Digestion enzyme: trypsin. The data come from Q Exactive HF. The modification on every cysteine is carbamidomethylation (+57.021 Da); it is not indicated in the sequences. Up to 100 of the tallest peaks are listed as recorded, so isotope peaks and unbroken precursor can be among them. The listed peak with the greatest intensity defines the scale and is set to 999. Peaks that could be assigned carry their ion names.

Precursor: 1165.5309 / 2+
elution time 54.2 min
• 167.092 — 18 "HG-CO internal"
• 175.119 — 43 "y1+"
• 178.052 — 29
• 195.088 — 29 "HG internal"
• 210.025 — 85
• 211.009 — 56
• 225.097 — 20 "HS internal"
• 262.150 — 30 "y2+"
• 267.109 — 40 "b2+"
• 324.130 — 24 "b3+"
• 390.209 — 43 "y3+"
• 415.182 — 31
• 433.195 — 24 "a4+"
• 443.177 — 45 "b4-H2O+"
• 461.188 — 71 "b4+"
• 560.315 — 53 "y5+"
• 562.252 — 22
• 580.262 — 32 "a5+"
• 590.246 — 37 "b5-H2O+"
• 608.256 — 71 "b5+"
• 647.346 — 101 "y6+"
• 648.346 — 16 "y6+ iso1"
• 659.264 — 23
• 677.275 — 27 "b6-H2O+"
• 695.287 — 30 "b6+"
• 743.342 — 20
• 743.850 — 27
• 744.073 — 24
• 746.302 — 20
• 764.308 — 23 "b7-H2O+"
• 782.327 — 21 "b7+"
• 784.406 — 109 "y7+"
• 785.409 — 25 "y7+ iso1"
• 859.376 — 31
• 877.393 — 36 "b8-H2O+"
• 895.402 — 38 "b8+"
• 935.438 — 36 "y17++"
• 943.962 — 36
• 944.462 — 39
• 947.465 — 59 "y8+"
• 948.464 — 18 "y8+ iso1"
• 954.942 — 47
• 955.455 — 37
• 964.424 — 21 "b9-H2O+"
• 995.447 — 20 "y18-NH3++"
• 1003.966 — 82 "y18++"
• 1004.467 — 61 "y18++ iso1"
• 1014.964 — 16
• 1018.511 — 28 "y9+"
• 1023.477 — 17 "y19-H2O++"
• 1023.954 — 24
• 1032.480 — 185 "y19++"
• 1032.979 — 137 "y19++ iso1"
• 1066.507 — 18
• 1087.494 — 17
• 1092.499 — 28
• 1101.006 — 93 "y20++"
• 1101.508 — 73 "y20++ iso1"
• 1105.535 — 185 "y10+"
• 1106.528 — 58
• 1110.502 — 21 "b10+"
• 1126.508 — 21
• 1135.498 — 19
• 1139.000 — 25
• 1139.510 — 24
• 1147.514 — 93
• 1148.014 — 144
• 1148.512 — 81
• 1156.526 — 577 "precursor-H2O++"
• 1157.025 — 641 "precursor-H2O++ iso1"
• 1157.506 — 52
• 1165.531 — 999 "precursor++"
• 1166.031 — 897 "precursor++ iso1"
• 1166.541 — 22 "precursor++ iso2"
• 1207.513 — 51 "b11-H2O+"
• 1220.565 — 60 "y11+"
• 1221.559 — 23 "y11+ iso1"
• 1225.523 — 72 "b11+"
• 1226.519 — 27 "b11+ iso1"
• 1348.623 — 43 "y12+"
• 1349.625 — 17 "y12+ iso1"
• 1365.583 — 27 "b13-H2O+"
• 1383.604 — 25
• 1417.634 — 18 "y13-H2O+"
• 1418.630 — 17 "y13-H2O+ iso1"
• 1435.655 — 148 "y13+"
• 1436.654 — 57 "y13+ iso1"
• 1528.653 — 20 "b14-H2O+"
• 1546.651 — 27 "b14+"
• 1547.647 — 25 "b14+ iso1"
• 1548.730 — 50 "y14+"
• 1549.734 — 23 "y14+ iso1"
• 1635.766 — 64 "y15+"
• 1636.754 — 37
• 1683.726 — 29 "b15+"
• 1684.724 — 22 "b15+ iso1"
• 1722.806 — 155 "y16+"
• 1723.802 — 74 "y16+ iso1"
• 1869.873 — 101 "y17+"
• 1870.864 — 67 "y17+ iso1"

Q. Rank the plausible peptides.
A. EHGHFSSLSQDSAYHSGIQSR [firm, 99%]

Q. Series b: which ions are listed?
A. b2, b3, b4, b5, b6, b7, b8, b10, b11, b14 and b15.

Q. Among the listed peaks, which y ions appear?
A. y1, y2, y3, y5, y6, y7, y8, y9, y10, y11, y12, y13, y14, y15, y16, y17, y18, y19 and y20.